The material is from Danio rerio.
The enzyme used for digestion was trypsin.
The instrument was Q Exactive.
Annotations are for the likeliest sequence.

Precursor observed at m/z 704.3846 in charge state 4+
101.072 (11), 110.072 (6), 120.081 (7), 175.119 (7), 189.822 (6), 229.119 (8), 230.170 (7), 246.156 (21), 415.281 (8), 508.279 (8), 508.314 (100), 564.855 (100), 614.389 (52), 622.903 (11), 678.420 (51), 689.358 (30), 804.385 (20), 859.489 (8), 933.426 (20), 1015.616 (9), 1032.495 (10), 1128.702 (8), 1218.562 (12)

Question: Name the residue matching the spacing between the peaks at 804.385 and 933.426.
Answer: Here the gap is 129.041, a match for glutamate (E) with its residue mass of 129.043.

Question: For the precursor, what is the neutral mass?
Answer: Take the m/z, subtract 1.00728, multiply what remains by 4, and you get 2813.509 Da.

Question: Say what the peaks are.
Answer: 175.12 y1 +R, 246.16 y2 +A, 689.36 y6, 804.39 y7 +D, 933.43 y8 +E, 1032.50 y9 +V, 1218.56 y11 +GE, 415.28 b3 2+ +(tmt)-K(tmt)LE, 1015.62 b5 +AD, 508.31 b5 2+, 1128.70 b6 +L, 564.86 b6 2+, 614.39 b7 2+ +V, 678.42 b8 2+ +Q, 229.12 internal DL, 101.07 imm(Q), 230.17 whole tag

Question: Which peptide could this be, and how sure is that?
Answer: (tmt)-K(tmt)LEADLVQIQGEVEDSVQEAR - 99%

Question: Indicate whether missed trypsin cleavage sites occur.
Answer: Uncut after K1; total 1.

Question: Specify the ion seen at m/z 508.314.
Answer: The peak at m/z 508.314 is b5 2+: the first 5 residues (KLEAD), charge 2+.

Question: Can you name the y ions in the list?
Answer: y1, y2, y6, y7, y8, y9 and y11.

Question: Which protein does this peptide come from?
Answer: Myosin heavy chain, fast skeletal muscle (zgc:66156, A0AB32TF38), residues 1732 to 1752; it is shared, with other genes numbering 1.